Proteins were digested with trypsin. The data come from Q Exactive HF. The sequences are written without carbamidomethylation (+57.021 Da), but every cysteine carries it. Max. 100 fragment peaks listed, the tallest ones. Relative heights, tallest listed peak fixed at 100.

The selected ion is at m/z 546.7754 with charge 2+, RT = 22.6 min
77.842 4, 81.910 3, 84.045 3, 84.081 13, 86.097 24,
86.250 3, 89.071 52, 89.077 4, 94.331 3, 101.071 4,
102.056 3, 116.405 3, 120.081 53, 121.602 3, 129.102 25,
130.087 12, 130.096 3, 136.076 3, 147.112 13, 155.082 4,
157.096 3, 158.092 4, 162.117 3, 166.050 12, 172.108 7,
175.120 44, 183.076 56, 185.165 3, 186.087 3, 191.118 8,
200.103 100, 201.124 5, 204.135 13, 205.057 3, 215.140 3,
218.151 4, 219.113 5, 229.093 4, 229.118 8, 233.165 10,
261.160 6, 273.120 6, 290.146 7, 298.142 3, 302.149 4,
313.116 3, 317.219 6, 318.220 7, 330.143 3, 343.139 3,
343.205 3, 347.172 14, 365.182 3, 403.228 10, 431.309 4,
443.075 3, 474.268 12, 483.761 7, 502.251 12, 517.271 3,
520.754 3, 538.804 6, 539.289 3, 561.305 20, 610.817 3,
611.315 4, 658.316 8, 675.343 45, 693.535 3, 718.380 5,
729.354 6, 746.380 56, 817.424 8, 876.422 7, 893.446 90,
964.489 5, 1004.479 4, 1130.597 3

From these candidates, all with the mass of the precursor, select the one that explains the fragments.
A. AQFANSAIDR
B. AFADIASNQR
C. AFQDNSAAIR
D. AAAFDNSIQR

Select A (AQFANSAIDR). How many b and y ions match? 10 for A, 3 for B, 4 for C and 1 for D.

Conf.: 99%
Ions assigned: [(200.103, "b2"), (893.446, "y8"), (183.076, "b2-NH3"), (746.380, "y7"), (120.081, "immonium F"), (675.343, "y6"), (175.120, "y1"), (86.097, "immonium L/I"), (561.305, "y5"), (347.172, "b3"), (474.268, "y4"), (502.251, "y9-H2O^2+"), (403.228, "y3"), (229.118, "ID internal"), (191.118, "FA-CO internal"), (658.316, "y6-NH3"), (290.146, "y2"), (876.422, "y8-NH3"), (172.108, "a2"), (729.354, "y7-NH3"), (273.120, "y2-NH3"), (219.113, "FA internal"), (201.124, "ID-CO internal"), (158.092, "y1-NH3"), (101.071, "immonium Q"), (1004.479, "y9-NH3"), (330.143, "b3-NH3"), (365.182, "y7-NH3^2+"), (186.087, "AN internal"), (84.045, "immonium Q-NH3")]